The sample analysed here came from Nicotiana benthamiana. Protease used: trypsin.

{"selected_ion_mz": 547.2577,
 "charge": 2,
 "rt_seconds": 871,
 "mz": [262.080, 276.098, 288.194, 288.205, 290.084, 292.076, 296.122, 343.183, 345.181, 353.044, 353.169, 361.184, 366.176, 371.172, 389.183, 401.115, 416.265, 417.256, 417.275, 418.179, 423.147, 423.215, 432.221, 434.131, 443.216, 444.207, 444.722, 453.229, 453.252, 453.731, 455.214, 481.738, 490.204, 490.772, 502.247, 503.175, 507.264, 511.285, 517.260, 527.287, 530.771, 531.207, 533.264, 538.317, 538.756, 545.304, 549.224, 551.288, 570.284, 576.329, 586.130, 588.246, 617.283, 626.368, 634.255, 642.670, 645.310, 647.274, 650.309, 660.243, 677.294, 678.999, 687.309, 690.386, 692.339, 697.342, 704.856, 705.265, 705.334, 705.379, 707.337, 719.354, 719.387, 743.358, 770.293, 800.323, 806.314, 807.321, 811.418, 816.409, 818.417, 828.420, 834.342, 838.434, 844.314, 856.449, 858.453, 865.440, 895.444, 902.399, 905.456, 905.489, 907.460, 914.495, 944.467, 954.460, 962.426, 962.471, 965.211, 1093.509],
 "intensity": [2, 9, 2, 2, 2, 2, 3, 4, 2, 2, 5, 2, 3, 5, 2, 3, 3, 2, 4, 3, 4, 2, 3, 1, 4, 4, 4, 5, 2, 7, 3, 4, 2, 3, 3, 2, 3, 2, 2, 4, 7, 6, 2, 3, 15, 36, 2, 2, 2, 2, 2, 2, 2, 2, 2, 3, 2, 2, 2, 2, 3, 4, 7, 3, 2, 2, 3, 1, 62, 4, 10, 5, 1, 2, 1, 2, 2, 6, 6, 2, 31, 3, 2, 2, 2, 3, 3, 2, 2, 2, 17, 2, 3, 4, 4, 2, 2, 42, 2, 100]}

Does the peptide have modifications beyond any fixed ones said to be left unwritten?
Yes, report carbamidomethylation on C5.

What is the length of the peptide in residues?
Number of residues: 9.

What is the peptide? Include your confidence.
MGSLC(+57.02)EQIR, 99%

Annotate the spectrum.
{"288.205": "y2", "416.265": "y3", "545.304": "y4", "705.334": "y5", "353.169": "y5^2", "818.417": "y6", "905.456": "y7", "453.229": "y7^2", "962.471": "y8", "481.738": "y8^2", "276.098": "b3", "389.183": "b4", "549.224": "b5", "806.314": "b7", "527.287": "y4-H2O", "444.722": "y7-NH3^2", "944.467": "y8-H2O", "371.172": "b4-H2O", "531.207": "b5-H2O", "660.243": "b6-H2O", "538.756": "prec-NH3^2", "1093.509": "prec"}

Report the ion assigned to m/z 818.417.
That peak, m/z 818.417, is y6: the last 6 residues (LCEQIR), charge 1+.